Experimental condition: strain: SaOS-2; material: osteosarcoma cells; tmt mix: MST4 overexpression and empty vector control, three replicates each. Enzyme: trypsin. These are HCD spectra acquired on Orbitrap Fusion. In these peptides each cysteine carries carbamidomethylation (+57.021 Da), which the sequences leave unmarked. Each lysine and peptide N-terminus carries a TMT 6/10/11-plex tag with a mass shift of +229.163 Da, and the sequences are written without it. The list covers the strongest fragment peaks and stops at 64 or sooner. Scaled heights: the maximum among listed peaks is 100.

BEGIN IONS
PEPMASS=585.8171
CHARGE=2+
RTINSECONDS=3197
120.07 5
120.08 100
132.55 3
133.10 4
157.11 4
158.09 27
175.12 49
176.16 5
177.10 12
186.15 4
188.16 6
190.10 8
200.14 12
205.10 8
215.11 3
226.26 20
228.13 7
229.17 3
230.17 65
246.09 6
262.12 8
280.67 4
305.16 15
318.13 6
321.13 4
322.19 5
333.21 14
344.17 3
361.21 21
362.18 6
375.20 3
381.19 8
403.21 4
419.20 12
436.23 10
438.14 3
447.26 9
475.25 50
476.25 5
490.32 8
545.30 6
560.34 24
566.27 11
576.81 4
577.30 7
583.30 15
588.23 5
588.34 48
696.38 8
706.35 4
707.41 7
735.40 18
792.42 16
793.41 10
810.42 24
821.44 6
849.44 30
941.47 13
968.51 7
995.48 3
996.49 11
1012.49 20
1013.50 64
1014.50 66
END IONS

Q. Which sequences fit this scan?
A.
  MNIFGGFR	99%

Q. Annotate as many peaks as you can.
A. 175.12 (y(1)), 322.19 (y(2)), 436.23 (y(4)), 583.30 (y(5)), 696.38 (y(6)), 810.42 (y(7)), 361.21 (b(1)), 475.25 (b(2)), 588.34 (b(3)), 735.40 (b(4)), 792.42 (b(5)), 849.44 (b(6)), 157.11 (y(1)-H2O), 158.09 (y(1)-NH3), 305.16 (y(2)-NH3), 362.18 (y(3)-NH3), 419.20 (y(4)-NH3), 566.27 (y(5)-NH3), 333.21 (a(1)), 447.26 (a(2)), 560.34 (a(3)), 707.41 (a(4)), 576.81 (prec-H2O(2+)), 577.30 (prec-NH3(2+)), 177.10 (internal FG-CO), 200.14 (internal NI-CO), 205.10 (internal FG), 228.13 (internal NI), 262.12 (internal FGG), 375.20 (internal NIF), 120.08 (immonium F), 230.17 (cleaved tag)